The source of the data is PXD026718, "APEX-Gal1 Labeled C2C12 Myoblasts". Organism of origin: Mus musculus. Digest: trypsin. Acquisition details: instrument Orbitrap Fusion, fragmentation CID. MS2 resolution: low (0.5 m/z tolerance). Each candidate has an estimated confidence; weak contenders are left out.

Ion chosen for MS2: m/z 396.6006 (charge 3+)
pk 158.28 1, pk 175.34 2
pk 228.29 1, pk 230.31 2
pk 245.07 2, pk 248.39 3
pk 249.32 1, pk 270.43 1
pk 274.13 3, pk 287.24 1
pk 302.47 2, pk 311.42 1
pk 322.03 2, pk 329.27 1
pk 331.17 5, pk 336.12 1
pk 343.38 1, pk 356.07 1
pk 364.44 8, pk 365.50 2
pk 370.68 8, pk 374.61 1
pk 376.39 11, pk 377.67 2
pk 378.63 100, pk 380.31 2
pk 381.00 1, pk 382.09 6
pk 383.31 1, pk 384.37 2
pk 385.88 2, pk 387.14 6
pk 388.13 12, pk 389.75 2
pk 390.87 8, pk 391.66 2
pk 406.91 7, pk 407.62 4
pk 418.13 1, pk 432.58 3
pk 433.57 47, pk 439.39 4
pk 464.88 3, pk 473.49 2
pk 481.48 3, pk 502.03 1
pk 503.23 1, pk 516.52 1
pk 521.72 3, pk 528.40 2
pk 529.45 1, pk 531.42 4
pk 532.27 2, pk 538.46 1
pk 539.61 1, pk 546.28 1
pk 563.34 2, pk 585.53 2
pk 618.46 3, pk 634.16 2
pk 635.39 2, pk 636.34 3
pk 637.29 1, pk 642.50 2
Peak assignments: 376.39 is y1, 433.57 is y2, 378.63 is b6(2+)
Putative peptide: K(tmt)AVGGLGK(tmt), 50%; alternatively (tmt)-KAVGGLGK(tmt), 5%